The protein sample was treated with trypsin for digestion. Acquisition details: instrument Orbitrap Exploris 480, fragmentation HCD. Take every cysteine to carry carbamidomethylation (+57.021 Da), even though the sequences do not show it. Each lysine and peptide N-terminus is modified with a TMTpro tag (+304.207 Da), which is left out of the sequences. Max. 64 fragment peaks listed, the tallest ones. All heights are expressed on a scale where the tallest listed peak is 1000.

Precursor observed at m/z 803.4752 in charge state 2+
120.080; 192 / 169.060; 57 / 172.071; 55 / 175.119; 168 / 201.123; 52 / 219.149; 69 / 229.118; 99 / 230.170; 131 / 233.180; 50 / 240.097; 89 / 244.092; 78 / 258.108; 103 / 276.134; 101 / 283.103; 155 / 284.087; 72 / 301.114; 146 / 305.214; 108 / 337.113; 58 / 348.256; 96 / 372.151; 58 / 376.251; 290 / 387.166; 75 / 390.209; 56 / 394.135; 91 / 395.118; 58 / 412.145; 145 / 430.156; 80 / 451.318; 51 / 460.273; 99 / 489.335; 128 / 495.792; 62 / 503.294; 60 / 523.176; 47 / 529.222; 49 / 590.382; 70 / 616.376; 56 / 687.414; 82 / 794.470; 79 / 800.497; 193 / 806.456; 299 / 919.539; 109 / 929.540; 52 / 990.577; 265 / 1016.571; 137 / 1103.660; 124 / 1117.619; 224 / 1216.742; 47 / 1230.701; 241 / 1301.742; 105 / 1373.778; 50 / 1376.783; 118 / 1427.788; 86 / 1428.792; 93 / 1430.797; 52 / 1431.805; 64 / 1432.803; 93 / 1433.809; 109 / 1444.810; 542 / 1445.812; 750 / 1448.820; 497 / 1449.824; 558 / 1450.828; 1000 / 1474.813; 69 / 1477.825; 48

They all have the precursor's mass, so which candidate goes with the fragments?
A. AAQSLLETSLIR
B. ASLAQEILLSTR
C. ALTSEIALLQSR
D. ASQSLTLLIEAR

C, ALTSEIALLQSR. Tally of matched b and y ions: 3 for A, 3 for B, 18 for C and 3 for D.

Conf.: secure
Peak assignments: y1 175.119; whole tag 305.214; a1 348.256; b1 376.251; y3 390.209; b2 489.335; y4 503.294; b3 590.382; y5 616.376; y6 687.414; precursor-H2O++ 794.470; y7 800.497; b5 806.456; b6 919.539; y8 929.540; b7 990.577; y9 1016.571; b8 1103.660; y10 1117.619; b9 1216.742; y11 1230.701